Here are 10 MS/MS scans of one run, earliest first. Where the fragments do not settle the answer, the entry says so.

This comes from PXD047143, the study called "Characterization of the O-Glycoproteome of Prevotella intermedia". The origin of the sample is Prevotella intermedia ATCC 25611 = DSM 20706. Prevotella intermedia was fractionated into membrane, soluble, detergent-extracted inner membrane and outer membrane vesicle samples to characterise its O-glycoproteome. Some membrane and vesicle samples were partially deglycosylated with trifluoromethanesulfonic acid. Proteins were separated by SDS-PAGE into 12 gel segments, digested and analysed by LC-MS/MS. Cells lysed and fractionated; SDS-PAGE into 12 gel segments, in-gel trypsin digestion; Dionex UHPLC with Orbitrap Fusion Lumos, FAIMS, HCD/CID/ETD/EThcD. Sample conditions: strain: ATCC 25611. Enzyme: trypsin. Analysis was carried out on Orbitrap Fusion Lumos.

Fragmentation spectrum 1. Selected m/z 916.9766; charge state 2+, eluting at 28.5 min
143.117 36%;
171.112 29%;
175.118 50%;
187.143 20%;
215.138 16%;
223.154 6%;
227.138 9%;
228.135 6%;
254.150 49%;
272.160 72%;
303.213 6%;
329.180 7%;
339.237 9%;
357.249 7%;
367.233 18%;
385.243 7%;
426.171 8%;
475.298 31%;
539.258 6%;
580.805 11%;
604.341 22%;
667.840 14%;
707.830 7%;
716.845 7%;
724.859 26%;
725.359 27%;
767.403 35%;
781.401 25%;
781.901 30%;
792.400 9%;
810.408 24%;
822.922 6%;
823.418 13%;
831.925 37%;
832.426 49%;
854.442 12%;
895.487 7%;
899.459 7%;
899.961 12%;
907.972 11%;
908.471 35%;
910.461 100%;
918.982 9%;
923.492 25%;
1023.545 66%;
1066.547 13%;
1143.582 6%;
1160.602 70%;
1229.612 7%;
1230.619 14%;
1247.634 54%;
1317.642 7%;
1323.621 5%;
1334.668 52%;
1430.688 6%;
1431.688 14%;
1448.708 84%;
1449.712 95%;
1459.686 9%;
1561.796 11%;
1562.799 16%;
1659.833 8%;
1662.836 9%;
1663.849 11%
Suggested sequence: GITINSSHIE[+14.0157]YETAKR
Conf.: probable
Lower-ranked matches: none found
Backbone bonds with an ion: 13 of 15 | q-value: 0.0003 | Observed mass: 1831.939 Da
Annotated peaks:
143.117 36% (a2);
171.112 29% (b2);
175.118 50% (y1);
187.143 20% (IT-CO internal);
215.138 16% (IT internal);
223.154 6% (n/a);
227.138 9% (n/a);
228.135 6% (IN internal);
254.150 49% (b3-H2O);
272.160 72% (b3);
303.213 6% (y2);
329.180 7% (TIN internal);
339.237 9% (n/a);
357.249 7% (a4);
367.233 18% (b4-H2O);
385.243 7% (b4);
426.171 8% (NSSH internal);
475.298 31% (y4);
539.258 6% (n/a);
580.805 11% (y9^2);
604.341 22% (y5);
667.840 14% (y11^2);
707.830 7% (n/a);
716.845 7% (n/a);
724.859 26% (y12^2);
725.359 27% (y12^2 isotope);
767.403 35% (y6);
781.401 25% (y13^2);
781.901 30% (y13^2 isotope);
792.400 9% (b8-H2O);
810.408 24% (b8);
822.922 6% (y14-H2O^2);
823.418 13% (y14-NH3^2);
831.925 37% (y14^2);
832.426 49% (y14^2 isotope);
854.442 12% (n/a);
895.487 7% (n/a);
899.459 7% (n/a);
899.961 12% (n/a);
907.972 11% (parent-H2O^2);
908.471 35% (parent-NH3^2);
910.461 100% (y7);
918.982 9% (n/a);
923.492 25% (b9);
1023.545 66% (y8);
1066.547 13% (b10);
1143.582 6% (y9-NH3);
1160.602 70% (y9);
1229.612 7% (b11);
1230.619 14% (y10-NH3);
1247.634 54% (y10);
1317.642 7% (y11-NH3);
1323.621 5% (n/a);
1334.668 52% (y11);
1430.688 6% (y12-H2O);
1431.688 14% (y12-NH3);
1448.708 84% (y12);
1449.712 95% (y12 isotope);
1459.686 9% (n/a);
1561.796 11% (y13);
1562.799 16% (y13 isotope);
1659.833 8% (n/a);
1662.836 9% (y14);
1663.849 11% (y14 isotope)

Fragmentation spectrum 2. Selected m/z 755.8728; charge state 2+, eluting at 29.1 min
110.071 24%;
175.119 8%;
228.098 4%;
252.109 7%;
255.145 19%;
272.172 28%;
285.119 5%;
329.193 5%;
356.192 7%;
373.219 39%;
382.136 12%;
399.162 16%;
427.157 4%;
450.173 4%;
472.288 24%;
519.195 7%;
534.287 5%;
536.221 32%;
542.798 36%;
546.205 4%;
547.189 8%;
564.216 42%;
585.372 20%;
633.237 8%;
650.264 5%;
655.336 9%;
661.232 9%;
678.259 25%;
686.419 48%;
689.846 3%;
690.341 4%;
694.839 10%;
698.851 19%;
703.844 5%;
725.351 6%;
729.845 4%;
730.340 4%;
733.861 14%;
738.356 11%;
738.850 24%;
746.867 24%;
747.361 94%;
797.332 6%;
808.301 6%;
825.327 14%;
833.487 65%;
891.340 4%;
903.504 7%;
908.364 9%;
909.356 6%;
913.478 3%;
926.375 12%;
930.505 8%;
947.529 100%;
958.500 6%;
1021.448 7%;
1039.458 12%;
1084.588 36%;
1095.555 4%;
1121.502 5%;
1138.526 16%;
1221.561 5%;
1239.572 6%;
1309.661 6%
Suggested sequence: NSN[-17.0265]GAHNFTIVTPR
Conf.: likely
Lower-ranked matches: none found
Observed mass: 1509.731 Da
Annotated peaks:
110.071 24% (immonium H);
175.119 8% (y1);
228.098 4% (n/a);
252.109 7% (HN internal);
255.145 19% (y2-NH3);
272.172 28% (y2);
285.119 5% (n/a);
329.193 5% (n/a);
356.192 7% (y3-NH3);
373.219 39% (y3);
382.136 12% (n/a);
399.162 16% (a5);
427.157 4% (b5);
450.173 4% (n/a);
472.288 24% (y4);
519.195 7% (n/a);
534.287 5% (y9-NH3^2);
536.221 32% (a6);
542.798 36% (y9^2);
546.205 4% (b6-H2O);
547.189 8% (b6-NH3);
564.216 42% (b6);
585.372 20% (y5);
633.237 8% (n/a);
650.264 5% (a7);
655.336 9% (y12^2);
661.232 9% (b7-NH3);
678.259 25% (b7);
686.419 48% (y6);
689.846 3% (y13-H2O^2);
690.341 4% (y13-NH3^2);
694.839 10% (n/a);
698.851 19% (y13^2);
703.844 5% (n/a);
725.351 6% (n/a);
729.845 4% (n/a);
730.340 4% (n/a);
733.861 14% (n/a);
738.356 11% (n/a);
738.850 24% (n/a);
746.867 24% (parent-H2O^2);
747.361 94% (parent-NH3^2);
797.332 6% (a8);
808.301 6% (b8-NH3);
825.327 14% (b8);
833.487 65% (y7);
891.340 4% (n/a);
903.504 7% (n/a);
908.364 9% (b9-H2O);
909.356 6% (b9-NH3);
913.478 3% (n/a);
926.375 12% (b9);
930.505 8% (y8-NH3);
947.529 100% (y8);
958.500 6% (n/a);
1021.448 7% (b10-H2O);
1039.458 12% (b10);
1084.588 36% (y9);
1095.555 4% (n/a);
1121.502 5% (b11-NH3);
1138.526 16% (b11);
1221.561 5% (b12-H2O);
1239.572 6% (b12);
1309.661 6% (y12)

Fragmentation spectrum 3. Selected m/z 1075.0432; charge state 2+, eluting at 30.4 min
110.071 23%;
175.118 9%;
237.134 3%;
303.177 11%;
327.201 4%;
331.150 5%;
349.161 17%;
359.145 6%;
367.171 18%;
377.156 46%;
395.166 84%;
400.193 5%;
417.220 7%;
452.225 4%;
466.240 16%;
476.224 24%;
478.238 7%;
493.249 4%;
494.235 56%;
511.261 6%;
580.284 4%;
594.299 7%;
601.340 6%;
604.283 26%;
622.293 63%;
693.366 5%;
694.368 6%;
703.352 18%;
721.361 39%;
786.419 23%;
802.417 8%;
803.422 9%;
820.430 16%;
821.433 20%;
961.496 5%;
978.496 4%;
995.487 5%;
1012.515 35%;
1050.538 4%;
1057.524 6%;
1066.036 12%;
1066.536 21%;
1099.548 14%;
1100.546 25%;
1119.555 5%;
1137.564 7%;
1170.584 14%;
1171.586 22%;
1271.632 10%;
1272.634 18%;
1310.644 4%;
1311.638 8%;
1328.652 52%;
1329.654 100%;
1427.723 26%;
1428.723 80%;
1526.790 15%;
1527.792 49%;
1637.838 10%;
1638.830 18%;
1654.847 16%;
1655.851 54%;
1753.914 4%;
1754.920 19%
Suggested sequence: [+43.0058]-AGSHVQVVGTASPEGGAALNQR
Conf.: unlikely
Lower-ranked matches: none found
Observed mass: 2148.072 Da
Annotated peaks:
110.071 23% (immonium H);
175.118 9% (y1);
237.134 3% (n/a);
303.177 11% (y2);
327.201 4% (VQV internal);
331.150 5% (n/a);
349.161 17% (n/a);
359.145 6% (n/a);
367.171 18% (n/a);
377.156 46% (n/a);
395.166 84% (n/a);
400.193 5% (y3-NH3);
417.220 7% (y3);
452.225 4% (SHVQ internal);
466.240 16% (n/a);
476.224 24% (n/a);
478.238 7% (n/a);
493.249 4% (n/a);
494.235 56% (n/a);
511.261 6% (n/a);
580.284 4% (n/a);
594.299 7% (n/a);
601.340 6% (y5);
604.283 26% (n/a);
622.293 63% (n/a);
693.366 5% (n/a);
694.368 6% (n/a);
703.352 18% (n/a);
721.361 39% (n/a);
786.419 23% (y8);
802.417 8% (n/a);
803.422 9% (b8-H2O);
820.430 16% (n/a);
821.433 20% (n/a);
961.496 5% (n/a);
978.496 4% (n/a);
995.487 5% (y10-NH3);
1012.515 35% (y10);
1050.538 4% (b11);
1057.524 6% (n/a);
1066.036 12% (parent-H2O^2);
1066.536 21% (parent-H2O^2 isotope);
1099.548 14% (y11);
1100.546 25% (n/a);
1119.555 5% (b12-H2O);
1137.564 7% (b12);
1170.584 14% (y12);
1171.586 22% (n/a);
1271.632 10% (y13);
1272.634 18% (n/a);
1310.644 4% (y14-H2O);
1311.638 8% (y14-NH3);
1328.652 52% (y14);
1329.654 100% (n/a);
1427.723 26% (y15);
1428.723 80% (n/a);
1526.790 15% (y16);
1527.792 49% (n/a);
1637.838 10% (n/a);
1638.830 18% (n/a);
1654.847 16% (y17);
1655.851 54% (n/a);
1753.914 4% (y18);
1754.920 19% (n/a)

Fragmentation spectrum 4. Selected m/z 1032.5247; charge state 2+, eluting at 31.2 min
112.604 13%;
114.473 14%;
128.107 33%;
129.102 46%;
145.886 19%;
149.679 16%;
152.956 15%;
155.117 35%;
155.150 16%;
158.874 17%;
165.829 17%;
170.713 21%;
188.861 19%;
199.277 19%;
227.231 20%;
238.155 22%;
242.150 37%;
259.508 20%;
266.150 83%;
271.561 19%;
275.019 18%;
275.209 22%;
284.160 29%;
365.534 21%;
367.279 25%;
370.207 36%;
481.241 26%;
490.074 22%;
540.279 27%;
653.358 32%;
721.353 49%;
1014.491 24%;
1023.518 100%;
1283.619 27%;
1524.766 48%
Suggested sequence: not identified
Observed mass: 2063.035 Da

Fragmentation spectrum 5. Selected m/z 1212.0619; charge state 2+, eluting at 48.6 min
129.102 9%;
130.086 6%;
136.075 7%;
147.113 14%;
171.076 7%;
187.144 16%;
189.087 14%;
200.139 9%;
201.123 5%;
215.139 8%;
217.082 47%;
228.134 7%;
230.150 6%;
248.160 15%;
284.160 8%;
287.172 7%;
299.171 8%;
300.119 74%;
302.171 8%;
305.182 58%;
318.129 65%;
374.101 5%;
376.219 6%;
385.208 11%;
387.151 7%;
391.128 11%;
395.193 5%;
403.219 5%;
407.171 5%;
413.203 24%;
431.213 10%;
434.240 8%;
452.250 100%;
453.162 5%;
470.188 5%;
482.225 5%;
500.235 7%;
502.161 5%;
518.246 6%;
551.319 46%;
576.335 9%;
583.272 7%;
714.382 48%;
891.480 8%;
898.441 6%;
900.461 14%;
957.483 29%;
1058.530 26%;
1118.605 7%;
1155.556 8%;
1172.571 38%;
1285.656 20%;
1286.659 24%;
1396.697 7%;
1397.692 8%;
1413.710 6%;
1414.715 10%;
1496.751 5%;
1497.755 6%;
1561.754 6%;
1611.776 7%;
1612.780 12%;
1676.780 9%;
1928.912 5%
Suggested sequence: SETISTQDM[+15.9949]QLNTGWYVFGTK as its M+1 isotope
Conf.: likely
Lower-ranked matches: SETISTQDM[+15.9949]Q[+0.9840]LNTGWYVFGTK - unlikely
Either deamidation, or the instrument picked a heavier isotope.
Observed mass: 2422.109 Da (M+1 peak)
Annotated peaks (best match):
129.102 9% (y1-H2O);
130.086 6% (y1-NH3);
136.075 7% (immonium Y);
147.113 14% (y1);
171.076 7% (n/a);
187.144 16% (TI-CO internal);
189.087 14% (a2);
200.139 9% (LN-CO internal);
201.123 5% (IS internal);
215.139 8% (TI internal);
217.082 47% (b2);
228.134 7% (LN internal);
230.150 6% (y2-H2O);
248.160 15% (y2);
284.160 8% (TIS-H2O internal);
287.172 7% (y3-H2O);
299.171 8% (n/a);
300.119 74% (b3-H2O);
302.171 8% (TIS internal);
305.182 58% (y3);
318.129 65% (b3);
374.101 5% (n/a);
376.219 6% (n/a);
385.208 11% (n/a);
387.151 7% (n/a);
391.128 11% (QDM[+15.9949] internal);
395.193 5% (n/a);
403.219 5% (a4);
407.171 5% (GWY internal);
413.203 24% (b4-H2O);
431.213 10% (b4);
434.240 8% (y4-H2O);
452.250 100% (y4);
453.162 5% (n/a);
470.188 5% (n/a);
482.225 5% (n/a);
500.235 7% (b5-H2O);
502.161 5% (n/a);
518.246 6% (b5);
551.319 46% (y5);
576.335 9% (n/a);
583.272 7% (n/a);
714.382 48% (y6);
891.480 8% (n/a);
898.441 6% (n/a);
900.461 14% (y7);
957.483 29% (y8);
1058.530 26% (y9);
1118.605 7% (n/a);
1155.556 8% (y10-NH3);
1172.571 38% (y10);
1285.656 20% (y11);
1286.659 24% (y11 isotope);
1396.697 7% (y12-NH3);
1397.692 8% (y12-NH3 isotope);
1413.710 6% (y12);
1414.715 10% (y12 isotope);
1496.751 5% (y13-CH4SO);
1497.755 6% (y13-CH4SO isotope);
1561.754 6% (n/a);
1611.776 7% (y14-CH4SO);
1612.780 12% (y14-CH4SO isotope);
1676.780 9% (n/a);
1928.912 5% (n/a)

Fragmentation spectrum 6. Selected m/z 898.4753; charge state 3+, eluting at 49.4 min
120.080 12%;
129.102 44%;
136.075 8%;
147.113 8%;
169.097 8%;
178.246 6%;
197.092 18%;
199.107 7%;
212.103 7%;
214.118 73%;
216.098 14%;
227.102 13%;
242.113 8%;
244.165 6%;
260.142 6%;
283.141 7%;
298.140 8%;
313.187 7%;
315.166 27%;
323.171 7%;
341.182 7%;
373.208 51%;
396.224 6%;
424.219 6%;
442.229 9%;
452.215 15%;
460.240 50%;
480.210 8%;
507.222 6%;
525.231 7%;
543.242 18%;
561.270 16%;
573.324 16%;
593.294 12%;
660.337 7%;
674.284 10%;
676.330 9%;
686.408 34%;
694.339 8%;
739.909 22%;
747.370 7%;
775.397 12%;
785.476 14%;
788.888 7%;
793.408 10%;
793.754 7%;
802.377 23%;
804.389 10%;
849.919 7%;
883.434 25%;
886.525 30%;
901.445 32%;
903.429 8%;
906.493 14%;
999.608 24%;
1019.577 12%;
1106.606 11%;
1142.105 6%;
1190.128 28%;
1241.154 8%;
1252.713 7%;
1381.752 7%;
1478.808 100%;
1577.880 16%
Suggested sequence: VNTPGSVSDMKVPEN[-17.0265]GVLTVLISPEK
Conf.: likely
Lower-ranked matches: none found
Observed mass: 2692.404 Da
Annotated peaks:
120.080 12% (n/a);
129.102 44% (y1-H2O);
136.075 8% (n/a);
147.113 8% (y1);
169.097 8% (n/a);
178.246 6% (n/a);
197.092 18% (b2-NH3);
199.107 7% (TP internal);
212.103 7% (n/a);
214.118 73% (b2);
216.098 14% (NT internal);
227.102 13% (PE internal);
242.113 8% (PGS internal);
244.165 6% (n/a);
260.142 6% (MK internal);
283.141 7% (n/a);
298.140 8% (b3-NH3);
313.187 7% (n/a);
315.166 27% (b3);
323.171 7% (n/a);
341.182 7% (PGSV internal);
373.208 51% (y3);
396.224 6% (n/a);
424.219 6% (n/a);
442.229 9% (y4-H2O);
452.215 15% (b5-NH3);
460.240 50% (y4);
480.210 8% (PEN[-17.0265]GV internal);
507.222 6% (n/a);
525.231 7% (n/a);
543.242 18% (PGSVSD internal);
561.270 16% (n/a);
573.324 16% (y5);
593.294 12% (PEN[-17.0265]GVL internal);
660.337 7% (n/a);
674.284 10% (n/a);
676.330 9% (n/a);
686.408 34% (y6);
694.339 8% (n/a);
739.909 22% (y14^2);
747.370 7% (n/a);
775.397 12% (n/a);
785.476 14% (y7);
788.888 7% (n/a);
793.408 10% (n/a);
793.754 7% (y23^3);
802.377 23% (n/a);
804.389 10% (n/a);
849.919 7% (n/a);
883.434 25% (n/a);
886.525 30% (y8);
901.445 32% (n/a);
903.429 8% (n/a);
906.493 14% (n/a);
999.608 24% (y9);
1019.577 12% (n/a);
1106.606 11% (n/a);
1142.105 6% (n/a);
1190.128 28% (y23^2);
1241.154 8% (n/a);
1252.713 7% (y12);
1381.752 7% (y13);
1478.808 100% (y14);
1577.880 16% (y15)

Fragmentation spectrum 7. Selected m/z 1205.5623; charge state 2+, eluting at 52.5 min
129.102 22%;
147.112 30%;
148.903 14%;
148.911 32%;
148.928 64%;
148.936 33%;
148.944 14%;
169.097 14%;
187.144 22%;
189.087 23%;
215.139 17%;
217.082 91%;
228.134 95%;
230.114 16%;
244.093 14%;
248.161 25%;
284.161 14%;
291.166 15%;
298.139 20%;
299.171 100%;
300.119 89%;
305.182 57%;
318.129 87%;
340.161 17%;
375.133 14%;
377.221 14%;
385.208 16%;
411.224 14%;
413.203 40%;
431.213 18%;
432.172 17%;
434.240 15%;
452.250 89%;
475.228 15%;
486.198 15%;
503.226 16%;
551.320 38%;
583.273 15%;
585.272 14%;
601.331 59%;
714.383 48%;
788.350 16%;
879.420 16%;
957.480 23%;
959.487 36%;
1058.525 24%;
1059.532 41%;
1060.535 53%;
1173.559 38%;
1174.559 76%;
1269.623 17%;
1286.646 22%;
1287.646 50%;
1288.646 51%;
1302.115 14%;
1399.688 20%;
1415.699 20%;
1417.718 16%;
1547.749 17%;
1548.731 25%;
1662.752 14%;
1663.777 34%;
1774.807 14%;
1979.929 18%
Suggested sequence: not identified
Observed mass: 2409.110 Da

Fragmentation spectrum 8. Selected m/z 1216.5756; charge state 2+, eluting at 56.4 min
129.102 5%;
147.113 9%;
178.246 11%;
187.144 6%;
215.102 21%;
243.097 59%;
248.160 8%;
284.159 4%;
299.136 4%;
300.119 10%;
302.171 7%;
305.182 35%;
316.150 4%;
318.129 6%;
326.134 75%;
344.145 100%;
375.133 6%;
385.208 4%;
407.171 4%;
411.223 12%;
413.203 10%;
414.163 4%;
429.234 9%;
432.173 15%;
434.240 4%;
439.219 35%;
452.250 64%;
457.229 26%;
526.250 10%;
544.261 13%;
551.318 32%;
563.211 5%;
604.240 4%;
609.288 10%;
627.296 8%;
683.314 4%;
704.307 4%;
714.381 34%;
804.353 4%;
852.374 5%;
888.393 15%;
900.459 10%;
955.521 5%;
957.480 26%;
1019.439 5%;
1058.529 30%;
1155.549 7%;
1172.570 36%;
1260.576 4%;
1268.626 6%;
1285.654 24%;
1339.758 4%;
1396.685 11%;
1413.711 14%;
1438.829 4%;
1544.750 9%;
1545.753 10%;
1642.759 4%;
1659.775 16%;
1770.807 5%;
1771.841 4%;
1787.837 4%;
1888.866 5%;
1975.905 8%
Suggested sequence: [+26.0157]-SETISTQDMQLNTGWYVFGTK
Conf.: probable
Lower-ranked matches: none found
Backbone bonds with an ion: 19 of 20 | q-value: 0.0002 | Observed mass: 2431.137 Da
Annotated peaks:
129.102 5% (y1-H2O);
147.113 9% (y1);
178.246 11% (n/a);
187.144 6% (n/a);
215.102 21% (a2);
243.097 59% (b2);
248.160 8% (y2);
284.159 4% (TIS-H2O internal);
299.136 4% (n/a);
300.119 10% (n/a);
302.171 7% (TIS internal);
305.182 35% (y3);
316.150 4% (a3);
318.129 6% (n/a);
326.134 75% (b3-H2O);
344.145 100% (b3);
375.133 6% (QDM internal);
385.208 4% (n/a);
407.171 4% (GWY internal);
411.223 12% (n/a);
413.203 10% (n/a);
414.163 4% (n/a);
429.234 9% (a4);
432.173 15% (STQD internal);
434.240 4% (y4-H2O);
439.219 35% (b4-H2O);
452.250 64% (y4);
457.229 26% (b4);
526.250 10% (b5-H2O);
544.261 13% (b5);
551.318 32% (y5);
563.211 5% (n/a);
604.240 4% (n/a);
609.288 10% (n/a);
627.296 8% (b6-H2O);
683.314 4% (n/a);
704.307 4% (n/a);
714.381 34% (y6);
804.353 4% (n/a);
852.374 5% (n/a);
888.393 15% (b8);
900.459 10% (y7);
955.521 5% (n/a);
957.480 26% (y8);
1019.439 5% (b9);
1058.529 30% (y9);
1155.549 7% (y10-NH3);
1172.570 36% (y10);
1260.576 4% (b11);
1268.626 6% (y11-NH3);
1285.654 24% (y11);
1339.758 4% (n/a);
1396.685 11% (y12-NH3);
1413.711 14% (y12);
1438.829 4% (n/a);
1544.750 9% (y13);
1545.753 10% (y13 isotope);
1642.759 4% (y14-NH3);
1659.775 16% (y14);
1770.807 5% (y15-NH3);
1771.841 4% (n/a);
1787.837 4% (y15);
1888.866 5% (n/a);
1975.905 8% (y17)

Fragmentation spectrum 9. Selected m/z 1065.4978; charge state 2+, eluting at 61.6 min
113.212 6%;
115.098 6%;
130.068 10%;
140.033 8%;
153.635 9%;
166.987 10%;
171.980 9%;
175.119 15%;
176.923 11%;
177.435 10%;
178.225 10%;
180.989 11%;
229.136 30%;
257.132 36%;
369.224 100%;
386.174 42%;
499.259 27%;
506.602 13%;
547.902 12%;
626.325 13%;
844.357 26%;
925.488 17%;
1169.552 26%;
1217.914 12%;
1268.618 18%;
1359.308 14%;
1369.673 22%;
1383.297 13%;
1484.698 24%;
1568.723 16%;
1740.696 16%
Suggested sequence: [+26.0157]-VMELM[+15.9949]DTVDEWIQEPPR
Conf.: probable
Lower-ranked matches: none found
Backbone bonds with an ion: 11 of 16 | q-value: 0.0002 | Observed mass: 2128.981 Da
Annotated peaks:
113.212 6% (n/a);
115.098 6% (n/a);
130.068 10% (n/a);
140.033 8% (n/a);
153.635 9% (n/a);
166.987 10% (n/a);
171.980 9% (n/a);
175.119 15% (y1);
176.923 11% (n/a);
177.435 10% (n/a);
178.225 10% (n/a);
180.989 11% (n/a);
229.136 30% (a2);
257.132 36% (b2);
369.224 100% (y3);
386.174 42% (b3);
499.259 27% (b4);
506.602 13% (n/a);
547.902 12% (n/a);
626.325 13% (y5);
844.357 26% (b7-H2O);
925.488 17% (y7);
1169.552 26% (y9);
1217.914 12% (n/a);
1268.618 18% (y10);
1359.308 14% (n/a);
1369.673 22% (y11);
1383.297 13% (n/a);
1484.698 24% (y12);
1568.723 16% (b13-CH4SO);
1740.696 16% (n/a)

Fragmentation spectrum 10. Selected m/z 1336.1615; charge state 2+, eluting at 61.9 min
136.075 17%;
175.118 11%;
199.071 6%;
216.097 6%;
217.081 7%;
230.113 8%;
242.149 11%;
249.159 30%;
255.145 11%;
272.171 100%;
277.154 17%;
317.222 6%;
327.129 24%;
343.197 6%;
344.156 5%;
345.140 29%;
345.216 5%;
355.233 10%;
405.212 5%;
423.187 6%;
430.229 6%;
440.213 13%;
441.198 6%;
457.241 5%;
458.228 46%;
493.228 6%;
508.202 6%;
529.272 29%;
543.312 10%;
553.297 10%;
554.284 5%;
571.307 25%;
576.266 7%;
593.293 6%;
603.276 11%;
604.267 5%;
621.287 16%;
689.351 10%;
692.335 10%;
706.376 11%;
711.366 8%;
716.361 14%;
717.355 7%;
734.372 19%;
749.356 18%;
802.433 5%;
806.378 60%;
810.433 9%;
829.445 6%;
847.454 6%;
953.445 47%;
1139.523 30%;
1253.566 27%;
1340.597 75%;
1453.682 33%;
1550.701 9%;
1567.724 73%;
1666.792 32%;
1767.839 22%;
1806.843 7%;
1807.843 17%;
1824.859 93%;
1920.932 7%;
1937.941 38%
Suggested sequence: YIN[+0.9840]TQLLGTVNLSNWFGGYAGEPR
Conf.: confident
Lower-ranked matches: none found
Backbone bonds with an ion: 19 of 23 | Observed mass: 2670.308 Da
Annotated peaks:
136.075 17% (immonium Y);
175.118 11% (y1);
199.071 6% (N[+0.9840]T-H2O internal);
216.097 6% (n/a);
217.081 7% (N[+0.9840]T internal);
230.113 8% (TQ internal);
242.149 11% (QL internal);
249.159 30% (a2);
255.145 11% (y2-NH3);
272.171 100% (y2);
277.154 17% (b2);
317.222 6% (n/a);
327.129 24% (N[+0.9840]TQ-H2O internal);
343.197 6% (TQL internal);
344.156 5% (n/a);
345.140 29% (N[+0.9840]TQ internal);
345.216 5% (n/a);
355.233 10% (QLL internal);
405.212 5% (n/a);
423.187 6% (n/a);
430.229 6% (n/a);
440.213 13% (n/a);
441.198 6% (n/a);
457.241 5% (n/a);
458.228 46% (n/a);
493.228 6% (b4);
508.202 6% (n/a);
529.272 29% (y5);
543.312 10% (n/a);
553.297 10% (n/a);
554.284 5% (n/a);
571.307 25% (n/a);
576.266 7% (n/a);
593.293 6% (a5);
603.276 11% (b5-H2O);
604.267 5% (n/a);
621.287 16% (b5);
689.351 10% (n/a);
692.335 10% (y6);
706.376 11% (a6);
711.366 8% (n/a);
716.361 14% (b6-H2O);
717.355 7% (n/a);
734.372 19% (b6);
749.356 18% (y7);
802.433 5% (n/a);
806.378 60% (y8);
810.433 9% (n/a);
829.445 6% (b7-H2O);
847.454 6% (b7);
953.445 47% (y9);
1139.523 30% (y10);
1253.566 27% (y11);
1340.597 75% (y12);
1453.682 33% (y13);
1550.701 9% (y14-NH3);
1567.724 73% (y14);
1666.792 32% (y15);
1767.839 22% (y16);
1806.843 7% (y17-H2O);
1807.843 17% (y17-NH3);
1824.859 93% (y17);
1920.932 7% (y18-NH3);
1937.941 38% (y18)